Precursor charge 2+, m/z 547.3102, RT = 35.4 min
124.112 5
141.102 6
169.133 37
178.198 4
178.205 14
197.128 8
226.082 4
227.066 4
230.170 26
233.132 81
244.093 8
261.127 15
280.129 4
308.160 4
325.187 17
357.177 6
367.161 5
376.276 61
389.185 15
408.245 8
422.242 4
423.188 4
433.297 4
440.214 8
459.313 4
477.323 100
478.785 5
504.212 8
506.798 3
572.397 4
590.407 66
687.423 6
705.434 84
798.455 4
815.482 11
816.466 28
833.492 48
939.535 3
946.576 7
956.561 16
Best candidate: M[+15.9949]LQDLTK[+229.1629]
Est. probability: 99%
Chemical formula: C44[13C]4H85N10[15N]O15S | Monoisotopic mass: 1092.6052 Da | Error: +0.6 ppm | Explained intensity: 83% | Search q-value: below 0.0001 | Protein: Glutamine-dependent NAD(+) synthetase (Nadsyn1, Q711T7) | Observed mass: 1092.606 Da
Peak annotations: 197.128 b2-CH4SO+; 230.170 whole tag; 233.132 a2+; 244.093 QD internal; 261.127 b2+; 325.187 b3-CH4SO+; 357.177 LQD internal; 376.276 y1+; 389.185 b3+; 408.245 y5-H2O++; 440.214 b4-CH4SO+; 459.313 y2-H2O+; 477.323 y2+; 504.212 b4+; 572.397 y3-H2O+; 590.407 y3+; 687.423 y4-H2O+; 705.434 y4+; 815.482 y5-H2O+; 816.466 y5-NH3+; 833.492 y5+; 946.576 y6+

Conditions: In terms of species, the sample is from Mus musculus. Sample conditions: run type: fraction series; material: liver; genotype: Hlcs floxed; time: 24 h fasted; tmt mix: eGFP-injected control and iCre-injected Hlcs liver knockout; fraction: 22. The peptides result from digestion with trypsin. Acquired on Orbitrap Fusion Lumos with HCD.